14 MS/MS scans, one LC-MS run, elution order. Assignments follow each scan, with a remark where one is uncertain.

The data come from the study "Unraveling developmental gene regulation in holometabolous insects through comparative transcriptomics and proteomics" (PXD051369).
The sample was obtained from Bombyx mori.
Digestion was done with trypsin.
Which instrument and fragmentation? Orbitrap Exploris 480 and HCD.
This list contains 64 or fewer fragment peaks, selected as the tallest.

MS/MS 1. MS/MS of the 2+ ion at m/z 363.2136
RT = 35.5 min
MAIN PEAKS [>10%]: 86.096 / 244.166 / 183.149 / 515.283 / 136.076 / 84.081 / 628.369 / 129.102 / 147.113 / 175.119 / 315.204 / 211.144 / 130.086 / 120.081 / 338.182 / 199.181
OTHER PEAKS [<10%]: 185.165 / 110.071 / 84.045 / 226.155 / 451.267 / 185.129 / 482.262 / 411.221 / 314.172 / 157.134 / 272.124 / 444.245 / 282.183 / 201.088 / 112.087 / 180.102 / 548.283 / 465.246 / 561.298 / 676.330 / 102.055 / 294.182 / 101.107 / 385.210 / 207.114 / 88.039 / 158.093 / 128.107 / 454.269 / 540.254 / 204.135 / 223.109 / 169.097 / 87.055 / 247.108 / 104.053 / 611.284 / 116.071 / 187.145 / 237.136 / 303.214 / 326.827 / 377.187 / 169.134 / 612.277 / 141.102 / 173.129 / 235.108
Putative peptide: PLAEAPK
Match confidence: almost certain, 99%
Chemical formula: C33H56N8O10; Calculated mass: 724.4119 Da; Mass error: +1.0 ppm; Peptide ends: one end was not made by the enzyme
Annotation: 147.113 -> y1 +K | 244.166 -> y2 +P | 315.204 -> y3 +A | 444.245 -> y4 +E | 515.283 -> y5 +A | 628.369 -> y6 +L | 211.144 -> b2 +PL | 282.183 -> b3 +A | 411.221 -> b4 +E | 482.262 -> b5 +A | 129.102 -> y1-H2O | 130.086 -> y1-NH3 | 226.155 -> y2-H2O | 561.298 -> b6-H2O | 183.149 -> a2 | 454.269 -> a5 | 141.102 -> int AP-CO | 157.134 -> int LA-CO | 169.097 -> int AP | 185.129 -> int LA | 201.088 -> int AE | 272.124 -> int AEA | 314.172 -> int LAE | 385.210 -> int LAEA | 84.045 -> E-H2O immonium | 84.081 -> K-NH3 immonium | 86.096 -> L/I immonium | 101.107 -> K immonium | 102.055 -> E immonium

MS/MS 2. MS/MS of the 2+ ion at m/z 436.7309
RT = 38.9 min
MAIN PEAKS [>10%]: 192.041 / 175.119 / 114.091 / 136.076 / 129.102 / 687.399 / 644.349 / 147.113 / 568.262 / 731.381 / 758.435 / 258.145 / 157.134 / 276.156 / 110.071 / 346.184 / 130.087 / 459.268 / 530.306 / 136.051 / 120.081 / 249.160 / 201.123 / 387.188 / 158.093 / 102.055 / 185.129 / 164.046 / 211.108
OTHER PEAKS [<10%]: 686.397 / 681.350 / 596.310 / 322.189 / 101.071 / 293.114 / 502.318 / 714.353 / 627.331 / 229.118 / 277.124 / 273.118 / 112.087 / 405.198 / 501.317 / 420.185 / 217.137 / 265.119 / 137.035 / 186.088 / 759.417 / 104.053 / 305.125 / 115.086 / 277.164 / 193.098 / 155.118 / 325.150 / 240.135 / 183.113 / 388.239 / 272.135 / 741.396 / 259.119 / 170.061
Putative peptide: [Acetyl]-VSNAIGNR
Match confidence: highly likely, 90%
Chemical formula: C35H61N13O13; Calculated mass: 871.4512 Da; Mass error: -4.5 ppm
Annotation: 175.119 -> y1 +R | 346.184 -> y3 +GN | 459.268 -> y4 +I | 530.306 -> y5 +A | 644.349 -> y6 +N | 731.381 -> y7 +S | 229.118 -> b2 +[Acetyl]-VS | 158.093 -> y1-NH3 | 272.135 -> y2-NH3 | 714.353 -> y7-NH3 | 211.108 -> b2-H2O | 325.150 -> b3-H2O | 114.091 -> a1 | 201.123 -> a2 | 273.118 -> int SNA | 112.087 -> R-NH3 immonium

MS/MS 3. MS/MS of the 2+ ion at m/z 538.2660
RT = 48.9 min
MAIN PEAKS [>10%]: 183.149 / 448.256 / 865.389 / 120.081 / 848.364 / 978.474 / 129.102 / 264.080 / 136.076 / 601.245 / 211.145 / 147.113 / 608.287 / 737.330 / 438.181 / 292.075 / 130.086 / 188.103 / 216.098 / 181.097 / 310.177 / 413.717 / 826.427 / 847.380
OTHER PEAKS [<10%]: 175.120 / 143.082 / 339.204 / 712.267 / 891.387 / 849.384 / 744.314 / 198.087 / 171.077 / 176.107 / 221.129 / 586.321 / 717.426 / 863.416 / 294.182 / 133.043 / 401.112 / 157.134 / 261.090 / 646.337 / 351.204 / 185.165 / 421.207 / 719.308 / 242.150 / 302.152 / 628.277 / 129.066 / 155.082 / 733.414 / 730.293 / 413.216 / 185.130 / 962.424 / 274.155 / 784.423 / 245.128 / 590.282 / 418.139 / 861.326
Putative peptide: PLQEC[Carbamidomethyl]PGFK
Match confidence: almost certain, 99%
Chemical formula: C48H74N12O14S; Calculated mass: 1074.5168 Da; Mass error: +0.6 ppm
Annotation: 147.113 -> y1 +K | 294.182 -> y2 +F | 351.204 -> y3 +G | 448.256 -> y4 +P | 608.287 -> y5 +C[Carbamidomethyl] | 737.330 -> y6 +E | 865.389 -> y7 +Q | 978.474 -> y8 +L | 211.145 -> b2 +PL | 339.204 -> b3 +Q | 628.277 -> b5 +EC[Carbamidomethyl] | 129.102 -> y1-H2O | 130.086 -> y1-NH3 | 847.380 -> y7-H2O | 848.364 -> y7-NH3 | 183.149 -> a2 | 155.082 -> int PG | 242.150 -> int LQ | 302.152 -> int PGF | 418.139 -> int QEC[Carbamidomethyl] | 120.081 -> F immonium | 133.043 -> C(cam) immonium

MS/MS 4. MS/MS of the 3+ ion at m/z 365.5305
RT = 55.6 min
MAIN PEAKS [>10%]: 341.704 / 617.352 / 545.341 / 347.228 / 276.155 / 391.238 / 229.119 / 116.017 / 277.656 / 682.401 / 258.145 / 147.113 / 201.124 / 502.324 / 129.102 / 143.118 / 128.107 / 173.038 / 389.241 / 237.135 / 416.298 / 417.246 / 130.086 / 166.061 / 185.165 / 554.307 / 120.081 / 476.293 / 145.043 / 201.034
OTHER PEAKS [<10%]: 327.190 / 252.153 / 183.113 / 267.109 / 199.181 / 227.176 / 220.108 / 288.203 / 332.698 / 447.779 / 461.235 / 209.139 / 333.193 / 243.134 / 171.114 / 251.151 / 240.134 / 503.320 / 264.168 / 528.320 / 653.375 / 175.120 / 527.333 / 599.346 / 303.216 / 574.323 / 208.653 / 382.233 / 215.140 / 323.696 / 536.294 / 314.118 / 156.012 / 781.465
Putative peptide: C[Pyro-carbamidomethyl]GLVHELRK
Match confidence: highly likely, 90%
Calculated mass: 1093.5702 Da; Mass error: -0.5 ppm
Annotation: 147.113 -> y1 +K | 303.216 -> y2 +R | 416.298 -> y3 +L | 208.653 -> y3++ | 545.341 -> y4 +E | 682.401 -> y5 +H | 341.704 -> y5++ | 781.465 -> y6 +V | 391.238 -> y6++ | 447.779 -> y7++ +L | 476.293 -> y8++ +G | 201.034 -> b2 +C[Pyro-carbamidomethyl]G | 314.118 -> b3 +L | 129.102 -> y1-H2O | 130.086 -> y1-NH3 | 527.333 -> y4-H2O | 528.320 -> y4-NH3 | 264.168 -> y4-H2O++ | 332.698 -> y5-H2O++ | 333.193 -> y5-NH3++ | 382.233 -> y6-H2O++ | 116.017 -> a1 | 173.038 -> a2 | 536.294 -> int HELR

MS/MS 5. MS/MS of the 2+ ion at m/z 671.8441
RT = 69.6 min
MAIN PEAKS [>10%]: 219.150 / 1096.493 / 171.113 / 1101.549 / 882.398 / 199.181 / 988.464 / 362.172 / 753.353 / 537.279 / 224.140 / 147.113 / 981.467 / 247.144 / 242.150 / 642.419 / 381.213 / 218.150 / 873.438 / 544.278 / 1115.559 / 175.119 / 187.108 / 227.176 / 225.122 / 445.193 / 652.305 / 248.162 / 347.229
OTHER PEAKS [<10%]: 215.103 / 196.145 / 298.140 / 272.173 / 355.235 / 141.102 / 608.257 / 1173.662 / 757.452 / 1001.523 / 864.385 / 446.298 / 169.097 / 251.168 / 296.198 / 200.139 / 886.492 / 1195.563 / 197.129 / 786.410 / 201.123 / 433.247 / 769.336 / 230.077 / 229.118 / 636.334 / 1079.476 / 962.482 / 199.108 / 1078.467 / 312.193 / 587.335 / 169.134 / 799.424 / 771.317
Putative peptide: [Acetyl]-AKIDSLEYYAK
Match confidence: about even, 55%
Other possibilities: AK[Acetyl]IDSLEYYAK [less likely, 30%]
The fragments leave the site open.
Annotation, taking the likeliest candidate: 147.113 -> y1 +K | 218.150 -> y2 +A | 381.213 -> y3 +Y | 544.278 -> y4 +Y | 786.410 -> y6 +LE | 873.438 -> y7 +S | 988.464 -> y8 +D | 1101.549 -> y9 +I | 242.150 -> b2 +[Acetyl]-AK | 355.235 -> b3 +I | 799.424 -> b7 | 962.482 -> b8 +Y | 200.139 -> y2-H2O | 201.123 -> y2-NH3 | 224.140 -> b2-H2O | 225.122 -> b2-NH3 | 445.193 -> int DSLE

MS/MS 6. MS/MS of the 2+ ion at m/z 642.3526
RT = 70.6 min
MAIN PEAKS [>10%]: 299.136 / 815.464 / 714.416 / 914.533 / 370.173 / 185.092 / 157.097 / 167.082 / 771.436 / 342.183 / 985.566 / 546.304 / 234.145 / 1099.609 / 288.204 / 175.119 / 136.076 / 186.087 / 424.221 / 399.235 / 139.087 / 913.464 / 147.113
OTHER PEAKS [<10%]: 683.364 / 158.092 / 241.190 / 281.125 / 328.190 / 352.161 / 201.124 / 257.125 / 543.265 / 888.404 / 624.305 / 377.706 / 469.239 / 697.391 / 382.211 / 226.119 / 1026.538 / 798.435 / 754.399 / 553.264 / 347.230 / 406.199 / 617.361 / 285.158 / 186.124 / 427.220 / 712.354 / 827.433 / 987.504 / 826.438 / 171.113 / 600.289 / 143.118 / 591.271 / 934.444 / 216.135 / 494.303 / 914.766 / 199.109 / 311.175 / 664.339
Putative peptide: [Acetyl]-AANAVTPTVELR
Match confidence: more likely than not, 80%
Annotation: 175.119 -> y1 +R | 288.204 -> y2 +L | 617.361 -> y5 +TVE | 714.416 -> y6 +P | 815.464 -> y7 +T | 914.533 -> y8 +V | 985.566 -> y9 +A | 1099.609 -> y10 +N | 185.092 -> b2 +[Acetyl]-AA | 299.136 -> b3 +N | 370.173 -> b4 +A | 469.239 -> b5 +V | 158.092 -> y1-NH3 | 399.235 -> y3-H2O | 697.391 -> y6-NH3 | 798.435 -> y7-NH3 | 167.082 -> b2-H2O | 281.125 -> b3-H2O | 352.161 -> b4-H2O | 553.264 -> b6-NH3 | 157.097 -> a2 | 143.118 -> int AV-CO | 171.113 -> int AV | 186.087 -> int AN | 199.109 -> int TP | 201.124 -> int VT | 257.125 -> int ANA | 285.158 -> int NAV | 427.220 -> int PTVE

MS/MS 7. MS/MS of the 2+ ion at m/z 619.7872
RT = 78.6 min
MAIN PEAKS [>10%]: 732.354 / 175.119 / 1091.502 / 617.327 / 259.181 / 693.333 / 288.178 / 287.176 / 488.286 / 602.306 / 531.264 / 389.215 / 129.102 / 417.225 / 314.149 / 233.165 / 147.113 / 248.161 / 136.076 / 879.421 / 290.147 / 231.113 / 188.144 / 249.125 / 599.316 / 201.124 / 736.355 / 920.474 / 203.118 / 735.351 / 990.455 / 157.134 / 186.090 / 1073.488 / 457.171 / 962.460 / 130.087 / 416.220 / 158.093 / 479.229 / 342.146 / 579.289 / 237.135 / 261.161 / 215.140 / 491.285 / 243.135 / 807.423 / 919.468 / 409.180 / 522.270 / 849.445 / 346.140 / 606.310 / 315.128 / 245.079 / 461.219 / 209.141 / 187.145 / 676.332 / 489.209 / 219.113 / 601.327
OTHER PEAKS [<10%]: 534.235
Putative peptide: FET[Dehydrated]FDEVVDR
Match confidence: highly likely, 85%
Chemical formula: C56H79N13O19; Calculated mass: 1237.5615 Da; Mass error: -1.3 ppm
Annotation: 175.119 -> y1 +R | 290.147 -> y2 +D | 389.215 -> y3 +V | 488.286 -> y4 +V | 617.327 -> y5 +E | 732.354 -> y6 +D | 879.421 -> y7 +F | 962.460 -> y8 +T[Dehydrated] | 1091.502 -> y9 +E | 158.093 -> y1-NH3 | 599.316 -> y5-H2O | 1073.488 -> y9-H2O | 342.146 -> b3-H2O | 249.125 -> a2 | 346.140 -> int T[Dehydrated]FD

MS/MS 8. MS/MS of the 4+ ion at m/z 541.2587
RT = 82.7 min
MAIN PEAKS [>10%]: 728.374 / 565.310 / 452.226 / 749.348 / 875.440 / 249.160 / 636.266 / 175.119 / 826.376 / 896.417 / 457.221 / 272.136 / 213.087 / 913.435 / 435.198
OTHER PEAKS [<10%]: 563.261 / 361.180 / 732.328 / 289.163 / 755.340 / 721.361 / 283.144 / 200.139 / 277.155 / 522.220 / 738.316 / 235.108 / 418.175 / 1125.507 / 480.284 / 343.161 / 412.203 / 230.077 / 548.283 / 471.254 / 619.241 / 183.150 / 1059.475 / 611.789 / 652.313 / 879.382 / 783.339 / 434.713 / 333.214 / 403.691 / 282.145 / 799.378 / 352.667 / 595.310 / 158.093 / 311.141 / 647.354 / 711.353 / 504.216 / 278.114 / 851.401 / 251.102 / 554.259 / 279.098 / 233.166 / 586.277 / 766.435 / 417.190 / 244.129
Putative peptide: ITHHYFNPDPLAC[Carbamidomethyl]DFSVK at M+1
Match confidence: almost certain, 99%
Chemical formula: C99H141N25O28S; Calculated mass: 2160.0099 Da
Annotation: 333.214 -> y3 +SVK | 480.284 -> y4 +F | 595.310 -> y5 +D | 755.340 -> y6 +C[Carbamidomethyl] | 826.376 -> y7 +A | 652.313 -> b5 | 799.378 -> b6 +F | 913.435 -> b7 +N | 457.221 -> b7++ | 1125.507 -> b9 +PD | 563.261 -> b9++ | 611.789 -> b10++ +P | 738.316 -> y6-NH3 | 471.254 -> b4-H2O | 896.417 -> b7-NH3 | 554.259 -> b9-H2O++

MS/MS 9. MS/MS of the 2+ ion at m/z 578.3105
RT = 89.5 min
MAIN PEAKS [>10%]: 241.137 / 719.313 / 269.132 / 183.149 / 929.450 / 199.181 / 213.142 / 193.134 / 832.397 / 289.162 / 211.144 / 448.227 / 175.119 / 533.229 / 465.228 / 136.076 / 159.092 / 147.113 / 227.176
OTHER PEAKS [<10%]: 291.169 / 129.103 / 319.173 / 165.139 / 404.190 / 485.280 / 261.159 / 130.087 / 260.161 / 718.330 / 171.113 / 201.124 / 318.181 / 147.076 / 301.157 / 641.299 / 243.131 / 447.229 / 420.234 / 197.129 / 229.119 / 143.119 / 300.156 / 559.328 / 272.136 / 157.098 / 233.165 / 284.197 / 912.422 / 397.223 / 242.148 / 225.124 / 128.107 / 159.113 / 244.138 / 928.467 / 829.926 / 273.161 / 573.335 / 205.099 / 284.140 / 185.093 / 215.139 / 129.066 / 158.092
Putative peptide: LIPLWEN[Deamidated]NR
Match confidence: almost certain, 98%
Chemical formula: C53H82N14O15; Calculated mass: 1154.6084 Da; Mass error: -1.7 ppm
Annotation: 175.119 -> y1 +R | 289.162 -> y2 +N | 404.190 -> y3 +N[Deamidated] | 533.229 -> y4 +E | 719.313 -> y5 +W | 832.397 -> y6 +L | 929.450 -> y7 +P | 465.228 -> y7++ | 227.176 -> b2 +LI | 158.092 -> y1-NH3 | 272.136 -> y2-NH3 | 912.422 -> y7-NH3 | 199.181 -> a2 | 397.223 -> int PLW | 159.092 -> W immonium

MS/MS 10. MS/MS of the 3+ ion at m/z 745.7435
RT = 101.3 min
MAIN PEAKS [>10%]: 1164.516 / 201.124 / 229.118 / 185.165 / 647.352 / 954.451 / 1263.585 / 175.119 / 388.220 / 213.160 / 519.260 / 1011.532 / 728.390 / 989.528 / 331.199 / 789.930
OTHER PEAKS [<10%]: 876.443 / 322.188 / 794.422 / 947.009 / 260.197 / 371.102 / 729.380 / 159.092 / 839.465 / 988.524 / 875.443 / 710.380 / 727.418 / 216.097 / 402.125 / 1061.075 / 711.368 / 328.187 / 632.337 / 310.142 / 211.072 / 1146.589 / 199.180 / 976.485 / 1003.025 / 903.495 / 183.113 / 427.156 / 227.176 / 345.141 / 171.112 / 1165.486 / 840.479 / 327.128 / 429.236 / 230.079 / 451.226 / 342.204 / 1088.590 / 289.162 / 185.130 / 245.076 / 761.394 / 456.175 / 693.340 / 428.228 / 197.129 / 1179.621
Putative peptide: IVESQVGSVRPYILC[Carbamidomethyl]C[Carbamidomethyl]IIK at M+1
Match confidence: almost certain, 99%
Chemical formula: C99H168N26O28S2; Calculated mass: 2233.1963 Da
Annotation: 260.197 -> y2 +IK | 693.340 -> y5 +C[Carbamidomethyl]C[Carbamidomethyl]I | 1179.621 -> y9 | 789.930 -> y13++ | 839.465 -> y14++ +V | 903.495 -> y15++ +Q | 947.009 -> y16++ +S | 1011.532 -> y17++ +E | 1061.075 -> y18++ +V | 213.160 -> b2 +IV | 342.204 -> b3 +E | 429.236 -> b4 +S | 1003.025 -> y17-NH3++ | 185.165 -> a2

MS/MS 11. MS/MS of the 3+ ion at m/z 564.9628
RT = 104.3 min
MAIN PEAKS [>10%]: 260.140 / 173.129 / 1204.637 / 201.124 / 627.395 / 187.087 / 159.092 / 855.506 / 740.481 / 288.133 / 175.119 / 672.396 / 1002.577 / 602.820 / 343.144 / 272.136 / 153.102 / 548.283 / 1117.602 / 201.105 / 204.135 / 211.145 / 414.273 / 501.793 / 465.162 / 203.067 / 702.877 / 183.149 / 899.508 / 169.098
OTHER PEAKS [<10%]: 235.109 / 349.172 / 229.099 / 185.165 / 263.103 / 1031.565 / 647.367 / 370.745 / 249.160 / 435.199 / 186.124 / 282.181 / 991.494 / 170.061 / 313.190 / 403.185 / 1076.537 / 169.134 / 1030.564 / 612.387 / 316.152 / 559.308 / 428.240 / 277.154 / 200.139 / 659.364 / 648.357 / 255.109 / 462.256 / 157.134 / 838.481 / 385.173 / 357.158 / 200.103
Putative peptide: TWSLSDFDLGRPLGK at M+1
Match confidence: almost certain, 99%
Chemical formula: C77H118N20O23; Calculated mass: 1690.8679 Da
Annotation: 204.135 -> y2 +GK | 414.273 -> y4 +PL | 627.395 -> y6 +GR | 740.481 -> y7 +L | 370.745 -> y7++ | 855.506 -> y8 +D | 1002.577 -> y9 +F | 501.793 -> y9++ | 1117.602 -> y10 +D | 559.308 -> y10++ | 1204.637 -> y11 +S | 602.820 -> y11++ | 659.364 -> y12++ +L | 702.877 -> y13++ +S | 288.133 -> b2 +TW | 186.124 -> y2-H2O | 838.481 -> y8-NH3 | 357.158 -> b3-H2O | 260.140 -> a2 | 173.129 -> int SL-CO | 183.149 -> int PL-CO | 201.124 -> int SL | 203.067 -> int SD | 211.145 -> int PL | 235.109 -> int DF-CO | 263.103 -> int DF | 316.152 -> int LSD | 403.185 -> int SLSD | 465.162 -> int SDFD | 159.092 -> W immonium

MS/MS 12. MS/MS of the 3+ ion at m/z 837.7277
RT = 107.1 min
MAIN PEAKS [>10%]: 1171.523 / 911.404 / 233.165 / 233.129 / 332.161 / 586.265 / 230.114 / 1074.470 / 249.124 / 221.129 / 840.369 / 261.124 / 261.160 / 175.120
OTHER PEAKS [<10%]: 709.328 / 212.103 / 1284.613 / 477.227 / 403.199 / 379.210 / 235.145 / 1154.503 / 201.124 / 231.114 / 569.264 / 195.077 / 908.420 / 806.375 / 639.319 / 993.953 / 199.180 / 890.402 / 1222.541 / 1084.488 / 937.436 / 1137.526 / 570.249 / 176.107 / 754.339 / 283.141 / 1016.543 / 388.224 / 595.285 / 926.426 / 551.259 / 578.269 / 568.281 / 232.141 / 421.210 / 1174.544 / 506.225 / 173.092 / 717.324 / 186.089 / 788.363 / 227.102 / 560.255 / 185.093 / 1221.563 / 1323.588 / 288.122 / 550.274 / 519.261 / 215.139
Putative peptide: FTTAFADTAQTAIPYAMNSEFGR at M+1
Match confidence: almost certain, 99%
Chemical formula: C112H164N28O36S; Calculated mass: 2509.1584 Da
Annotation: 175.120 -> y1 +R | 232.141 -> y2 +G | 379.210 -> y3 +F | 595.285 -> y5 +SE | 709.328 -> y6 +N | 840.369 -> y7 +M | 911.404 -> y8 +A | 1074.470 -> y9 +Y | 1171.523 -> y10 +P | 586.265 -> y10++ | 1284.613 -> y11 +I | 249.124 -> b2 +FT | 421.210 -> b4 +TA | 568.281 -> b5 +F | 639.319 -> b6 +A | 754.339 -> b7 +D | 926.426 -> b9 +TA | 1154.503 -> y10-NH3 | 231.114 -> b2-H2O | 332.161 -> b3-H2O | 403.199 -> b4-H2O | 908.420 -> b9-H2O | 1137.526 -> b11-H2O | 221.129 -> a2 | 173.092 -> int TA | 212.103 -> int QT-H2O | 230.114 -> int QT | 233.129 -> int PY-CO | 261.124 -> int PY

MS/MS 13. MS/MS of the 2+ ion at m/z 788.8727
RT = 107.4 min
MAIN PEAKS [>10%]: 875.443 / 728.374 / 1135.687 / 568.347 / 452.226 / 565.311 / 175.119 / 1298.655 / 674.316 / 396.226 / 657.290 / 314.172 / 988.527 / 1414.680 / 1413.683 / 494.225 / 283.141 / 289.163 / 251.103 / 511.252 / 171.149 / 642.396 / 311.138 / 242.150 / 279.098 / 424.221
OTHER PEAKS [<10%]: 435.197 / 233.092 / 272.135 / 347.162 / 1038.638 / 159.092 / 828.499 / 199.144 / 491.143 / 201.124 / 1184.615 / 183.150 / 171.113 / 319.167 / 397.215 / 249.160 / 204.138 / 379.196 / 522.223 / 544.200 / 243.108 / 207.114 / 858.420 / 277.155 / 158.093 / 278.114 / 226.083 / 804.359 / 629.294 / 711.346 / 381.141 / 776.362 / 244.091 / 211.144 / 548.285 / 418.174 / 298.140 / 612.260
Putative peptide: YDND[Dehydrated]VLFYIYNR
Match confidence: more likely than not, 70%
Annotation: 175.119 -> y1 +R | 289.163 -> y2 +N | 452.226 -> y3 +Y | 565.311 -> y4 +I | 728.374 -> y5 +Y | 875.443 -> y6 +F | 988.527 -> y7 +L | 1184.615 -> y9 +D[Dehydrated]V | 1298.655 -> y10 +N | 1413.683 -> y11 +D | 279.098 -> b2 +YD | 158.093 -> y1-NH3 | 272.135 -> y2-NH3 | 435.197 -> y3-NH3 | 548.285 -> y4-NH3 | 711.346 -> y5-NH3 | 858.420 -> y6-NH3 | 251.103 -> a2 | 249.160 -> int YI-CO | 277.155 -> int YI | 278.114 -> int YN | 311.138 -> int FY | 424.221 -> int LFY | 1414.680 -> y11 isotope

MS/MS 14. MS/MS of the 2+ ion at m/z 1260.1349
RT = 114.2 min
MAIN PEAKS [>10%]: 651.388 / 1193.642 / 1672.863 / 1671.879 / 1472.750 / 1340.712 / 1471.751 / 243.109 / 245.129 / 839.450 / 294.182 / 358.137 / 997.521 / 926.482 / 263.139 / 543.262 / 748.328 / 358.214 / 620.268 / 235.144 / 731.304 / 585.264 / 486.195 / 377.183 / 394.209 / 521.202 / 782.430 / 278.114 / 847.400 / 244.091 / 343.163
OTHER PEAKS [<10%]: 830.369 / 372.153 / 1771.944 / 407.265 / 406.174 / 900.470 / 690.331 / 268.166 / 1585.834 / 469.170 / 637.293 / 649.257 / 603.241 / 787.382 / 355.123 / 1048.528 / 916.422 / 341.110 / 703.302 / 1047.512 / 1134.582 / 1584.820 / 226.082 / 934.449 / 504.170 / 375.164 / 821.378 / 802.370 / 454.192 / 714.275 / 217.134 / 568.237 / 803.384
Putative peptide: VYNQDQVSIMFPVASGMPFIFK at M+1
Match confidence: almost certain, 99%
Chemical formula: C118H176N26O31S2; Calculated mass: 2517.2436 Da
Annotation: 294.182 -> y2 +FK | 407.265 -> y3 +I | 651.388 -> y5 +PF | 782.430 -> y6 +M | 839.450 -> y7 +G | 926.482 -> y8 +S | 997.521 -> y9 +A | 1193.642 -> y11 +PV | 1340.712 -> y12 +F | 1471.751 -> y13 +M | 1671.879 -> y15 +SI | 263.139 -> b2 +VY | 377.183 -> b3 +N | 620.268 -> b5 +QD | 748.328 -> b6 +Q | 847.400 -> b7 +V | 1047.512 -> b9 +SI | 245.129 -> b2-H2O | 603.241 -> b5-NH3 | 731.304 -> b6-NH3 | 830.369 -> b7-NH3 | 916.422 -> b8-H2O | 235.144 -> a2 | 243.109 -> int NQ | 244.091 -> int QD | 268.166 -> int PVA | 278.114 -> int YN | 343.163 -> int DQV | 358.137 -> int NQD | 358.214 -> int PFI | 372.153 -> int QDQ | 406.174 -> int YNQ | 486.195 -> int NQDQ | 521.202 -> int YNQD | 543.262 -> int PVASGM | 1472.750 -> y13 isotope